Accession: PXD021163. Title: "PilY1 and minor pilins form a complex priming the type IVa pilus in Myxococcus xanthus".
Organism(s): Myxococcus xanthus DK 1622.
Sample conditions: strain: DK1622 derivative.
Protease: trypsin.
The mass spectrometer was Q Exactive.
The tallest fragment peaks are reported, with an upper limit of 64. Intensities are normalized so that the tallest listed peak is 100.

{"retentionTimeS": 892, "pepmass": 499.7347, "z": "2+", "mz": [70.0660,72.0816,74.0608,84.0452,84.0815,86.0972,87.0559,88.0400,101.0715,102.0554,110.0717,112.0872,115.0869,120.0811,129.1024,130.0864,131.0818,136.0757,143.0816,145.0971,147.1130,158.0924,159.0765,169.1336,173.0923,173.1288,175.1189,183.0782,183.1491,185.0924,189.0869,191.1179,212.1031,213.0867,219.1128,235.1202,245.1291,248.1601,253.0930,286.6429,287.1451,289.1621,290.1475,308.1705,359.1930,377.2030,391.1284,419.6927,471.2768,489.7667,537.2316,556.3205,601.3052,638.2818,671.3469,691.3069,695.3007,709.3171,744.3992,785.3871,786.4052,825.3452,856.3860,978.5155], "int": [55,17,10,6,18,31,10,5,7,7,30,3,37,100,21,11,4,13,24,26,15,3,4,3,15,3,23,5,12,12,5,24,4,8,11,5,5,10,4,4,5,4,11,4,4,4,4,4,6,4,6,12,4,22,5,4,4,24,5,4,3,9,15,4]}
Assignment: AAFATC(+57.02)ETK (99%)
Modifications: carbamidomethylation on C6
Molecular formula: C42H67N11O15S
Theoretical neutral mass: 997.4539 Da
Intensity explained: 46%
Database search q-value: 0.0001
Taxon: Myxococcus xanthus
Observed mass: 997.455 Da
Fragment annotation: Imm-T 74.06, Imm-E-H2O 84.05, Imm-K-NH3 84.08, Imm-E 102.06, a2 115.09, Imm-F 120.08, y1-H2O 129.10, y1-NH3 130.09, b2 143.08, y1 147.11, y2 248.16, b3 290.15, y3-H2O 359.19, y3 377.20, TC(+57.02)E internal 391.13, y7-H2O^2+ 419.69, y4 537.23, y5 638.28, y6-H2O 691.31, y6 709.32, y7 856.39